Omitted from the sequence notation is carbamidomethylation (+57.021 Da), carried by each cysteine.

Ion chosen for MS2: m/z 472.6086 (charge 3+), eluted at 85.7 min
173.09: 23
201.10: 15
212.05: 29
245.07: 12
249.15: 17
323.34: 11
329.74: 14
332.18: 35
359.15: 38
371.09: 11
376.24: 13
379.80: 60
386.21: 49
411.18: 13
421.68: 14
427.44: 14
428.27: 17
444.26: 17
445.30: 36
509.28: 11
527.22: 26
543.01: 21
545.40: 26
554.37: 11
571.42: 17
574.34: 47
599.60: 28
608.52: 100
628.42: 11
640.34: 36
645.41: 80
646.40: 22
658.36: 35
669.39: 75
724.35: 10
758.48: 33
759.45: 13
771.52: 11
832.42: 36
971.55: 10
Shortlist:
* SISGTVILAELGQK	confident
Modified residues: none; Formula: C62H110N16O21; Precursor mass error: +0.6 ppm; Protein: Phosphopentomutase (DeoB, Q601I1); Position in protein: 177-190; Order taken from the database: S1-I2, S3-V6, Q13-K14
Fragment ions:
608.52: y12²⁺
645.41: y6
379.80: y7²⁺
386.21: b8²⁺
574.34: y5
445.30: y4
640.34: b7-H2O
332.18: y3
658.36: b7
758.48: y7
599.60: y12-H2O²⁺
527.22: b6-H2O or y10-H2O²⁺
545.40: b6
173.09: a2 or b4²⁺
646.40: y6+i
543.01: b11²⁺
428.27: b5-H2O or y4-NH3
571.42: b12²⁺
201.10: b2
427.44: y8-H2O²⁺
421.68: b9²⁺
329.74: b7²⁺
759.45: y7+i
323.34: y6²⁺
628.42: y6-NH3
771.52: b8
971.55: b10

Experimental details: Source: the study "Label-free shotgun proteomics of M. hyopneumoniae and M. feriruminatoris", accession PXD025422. Species in the dataset: Mesomycoplasma hyopneumoniae 232 and Mycoplasma feriruminatoris. Recorded for this sample: strain: 232; material: cells; medium: Hayflick medium without glucose with 0.5% sodium pyruvate; time: 48 h growth. Cleavage enzyme: trypsin. Instrument: LTQ Orbitrap Velos; fragmentation: CID. Fragments were measured at unit resolution, so match them within 0.5 m/z.